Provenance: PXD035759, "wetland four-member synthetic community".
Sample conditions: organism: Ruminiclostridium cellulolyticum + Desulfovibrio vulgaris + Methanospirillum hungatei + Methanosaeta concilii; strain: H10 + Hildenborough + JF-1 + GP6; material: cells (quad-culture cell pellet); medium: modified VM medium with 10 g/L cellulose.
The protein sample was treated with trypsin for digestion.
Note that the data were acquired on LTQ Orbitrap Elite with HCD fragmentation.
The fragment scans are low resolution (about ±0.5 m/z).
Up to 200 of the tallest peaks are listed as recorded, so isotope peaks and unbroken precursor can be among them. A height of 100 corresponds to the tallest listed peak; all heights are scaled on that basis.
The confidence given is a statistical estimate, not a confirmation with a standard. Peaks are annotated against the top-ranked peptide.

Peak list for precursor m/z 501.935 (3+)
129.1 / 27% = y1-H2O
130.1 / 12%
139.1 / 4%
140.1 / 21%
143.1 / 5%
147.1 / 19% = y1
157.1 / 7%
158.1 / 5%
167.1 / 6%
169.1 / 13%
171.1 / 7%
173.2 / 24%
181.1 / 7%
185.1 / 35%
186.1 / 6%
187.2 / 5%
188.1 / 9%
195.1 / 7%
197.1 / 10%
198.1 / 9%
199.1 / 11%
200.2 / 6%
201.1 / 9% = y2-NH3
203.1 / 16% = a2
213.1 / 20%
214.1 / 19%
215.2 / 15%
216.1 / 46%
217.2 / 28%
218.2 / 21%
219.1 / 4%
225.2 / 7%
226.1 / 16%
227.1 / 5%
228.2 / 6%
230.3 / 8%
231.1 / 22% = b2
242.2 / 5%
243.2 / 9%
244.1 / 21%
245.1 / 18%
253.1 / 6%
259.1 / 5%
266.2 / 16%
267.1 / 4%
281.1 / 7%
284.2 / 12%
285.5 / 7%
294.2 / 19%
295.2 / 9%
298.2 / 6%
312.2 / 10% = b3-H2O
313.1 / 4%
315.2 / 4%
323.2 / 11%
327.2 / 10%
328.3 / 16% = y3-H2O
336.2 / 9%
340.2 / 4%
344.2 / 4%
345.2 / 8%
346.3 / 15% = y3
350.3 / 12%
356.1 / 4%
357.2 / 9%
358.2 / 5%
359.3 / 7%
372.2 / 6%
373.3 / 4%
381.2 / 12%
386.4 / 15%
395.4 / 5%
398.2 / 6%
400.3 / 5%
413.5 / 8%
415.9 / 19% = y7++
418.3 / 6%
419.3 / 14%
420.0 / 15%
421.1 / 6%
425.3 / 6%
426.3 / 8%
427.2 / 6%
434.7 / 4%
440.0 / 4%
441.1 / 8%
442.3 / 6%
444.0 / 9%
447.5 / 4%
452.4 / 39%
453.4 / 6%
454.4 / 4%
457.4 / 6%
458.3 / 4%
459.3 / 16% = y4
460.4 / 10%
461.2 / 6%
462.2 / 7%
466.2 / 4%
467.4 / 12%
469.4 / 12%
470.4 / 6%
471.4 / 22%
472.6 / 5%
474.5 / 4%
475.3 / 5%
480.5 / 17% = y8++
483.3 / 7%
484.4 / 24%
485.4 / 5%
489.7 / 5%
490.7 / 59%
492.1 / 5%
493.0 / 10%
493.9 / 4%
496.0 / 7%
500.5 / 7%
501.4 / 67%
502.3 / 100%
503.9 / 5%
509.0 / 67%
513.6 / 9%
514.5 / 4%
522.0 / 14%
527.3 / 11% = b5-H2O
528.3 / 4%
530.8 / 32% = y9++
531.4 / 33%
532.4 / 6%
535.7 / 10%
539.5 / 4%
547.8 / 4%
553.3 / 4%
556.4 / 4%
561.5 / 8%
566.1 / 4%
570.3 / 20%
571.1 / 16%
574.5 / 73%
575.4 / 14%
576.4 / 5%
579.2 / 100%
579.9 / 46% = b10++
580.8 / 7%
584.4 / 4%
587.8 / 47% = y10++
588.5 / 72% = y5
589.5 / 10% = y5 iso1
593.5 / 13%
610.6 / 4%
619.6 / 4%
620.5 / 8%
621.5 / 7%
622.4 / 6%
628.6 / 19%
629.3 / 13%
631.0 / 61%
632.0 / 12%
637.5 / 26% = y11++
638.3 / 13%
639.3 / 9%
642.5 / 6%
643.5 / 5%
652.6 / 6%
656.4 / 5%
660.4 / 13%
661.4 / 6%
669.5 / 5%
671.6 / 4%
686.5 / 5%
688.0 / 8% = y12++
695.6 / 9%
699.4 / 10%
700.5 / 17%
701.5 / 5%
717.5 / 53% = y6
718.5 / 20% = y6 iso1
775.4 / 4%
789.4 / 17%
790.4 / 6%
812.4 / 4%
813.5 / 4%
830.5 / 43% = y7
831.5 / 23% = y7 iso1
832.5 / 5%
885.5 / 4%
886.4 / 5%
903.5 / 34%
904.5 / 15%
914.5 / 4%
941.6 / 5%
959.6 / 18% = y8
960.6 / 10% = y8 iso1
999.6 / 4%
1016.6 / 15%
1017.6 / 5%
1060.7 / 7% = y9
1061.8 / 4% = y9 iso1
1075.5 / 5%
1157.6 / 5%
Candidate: ETVNTEIEELKAK
Est. probability: 99%
PTMs: none
Elemental formula: C64H110N16O25
Monoisotopic mass: 1502.7828 Da
Matched intensity: 23%
Bond coverage: 11 of 12
Protein match: Protein GrpE (grpE, B8I306)
Protein positions: 40-52
Precursor neutral mass: 1502.783 Da
Specificity: one end was not made by the enzyme